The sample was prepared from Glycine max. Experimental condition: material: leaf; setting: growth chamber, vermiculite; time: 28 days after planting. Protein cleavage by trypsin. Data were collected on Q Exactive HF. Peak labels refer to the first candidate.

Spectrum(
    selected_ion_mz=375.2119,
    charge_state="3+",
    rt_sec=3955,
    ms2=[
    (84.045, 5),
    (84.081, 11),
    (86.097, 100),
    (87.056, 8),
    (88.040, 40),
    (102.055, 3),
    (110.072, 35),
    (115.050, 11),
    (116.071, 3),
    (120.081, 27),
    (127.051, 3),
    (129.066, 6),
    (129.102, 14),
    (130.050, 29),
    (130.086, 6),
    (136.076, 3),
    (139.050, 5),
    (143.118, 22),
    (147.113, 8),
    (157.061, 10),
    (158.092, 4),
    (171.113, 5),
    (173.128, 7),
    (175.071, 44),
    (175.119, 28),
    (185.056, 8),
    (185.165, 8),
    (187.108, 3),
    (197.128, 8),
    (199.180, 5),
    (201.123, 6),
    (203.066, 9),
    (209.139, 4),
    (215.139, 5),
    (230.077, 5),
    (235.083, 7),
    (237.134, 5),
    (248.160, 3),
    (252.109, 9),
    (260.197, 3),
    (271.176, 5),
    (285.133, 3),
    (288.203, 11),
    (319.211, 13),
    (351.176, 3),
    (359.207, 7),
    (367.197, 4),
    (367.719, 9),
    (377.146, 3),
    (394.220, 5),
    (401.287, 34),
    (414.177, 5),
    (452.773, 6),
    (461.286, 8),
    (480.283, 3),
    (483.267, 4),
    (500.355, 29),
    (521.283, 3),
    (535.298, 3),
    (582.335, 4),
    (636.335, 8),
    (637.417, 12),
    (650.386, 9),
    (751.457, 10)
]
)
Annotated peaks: 175.119: y1 +R, 288.203: y2 +I, 401.287: y3 +I, 500.355: y4 +V, 637.417: y5 +H, 319.211: y5 2+, 751.457: y6 +N, 461.286: y8 2+ +GL, 203.066: b2 +DS, 158.092: y1-NH3, 271.176: y2-NH3, 367.719: y6-NH3 2+, 452.773: y8-NH3 2+, 185.056: b2-H2O, 88.040: a1, 175.071: a2, 143.118: internal GL-CO, 171.113: internal GL, 209.139: internal HV-CO, 237.134: internal HV, 252.109: internal NH, 351.176: internal NHV, 86.097: Imm-L/I, 87.056: Imm-N, 110.072: Imm-H
Candidate peptides: {"DSGLNHVIIR": 0.99}
PTMs: none | Molecular formula: C48H82N16O15 | Error: -0.6 ppm | Explained intensity: 64% | Bond coverage: 7 of 9 | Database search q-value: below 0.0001